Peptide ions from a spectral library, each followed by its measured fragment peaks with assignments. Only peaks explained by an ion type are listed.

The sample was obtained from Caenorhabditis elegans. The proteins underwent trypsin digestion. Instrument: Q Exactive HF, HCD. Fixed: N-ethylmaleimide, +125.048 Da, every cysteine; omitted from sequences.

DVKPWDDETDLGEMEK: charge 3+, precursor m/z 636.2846
147.113:17.7 y1
187.108:85.8 a2
215.102:16.3 b2
258.145:13.7 y2-H2O
276.155:16.4 y2
318.112:7.2 internal GEM
399.167:15.4 internal PWD
407.196:23.8 y3
514.193:27.9 internal PWDD
527.262:6.5 internal KPWD
536.239:11.5 y4
593.260:100.0 y5
626.330:7.7 b5
643.235:14.1 internal PWDDE
706.344:51.9 y6
741.356:13.0 b6
773.823:10.6 y13-H2O^2+
821.367:53.9 y7
838.369:6.7 b7-H2O
856.383:20.9 b7
922.419:36.5 y8
985.424:17.7 b8
1201.503:20.3 b10
ID confidence: very high, 99%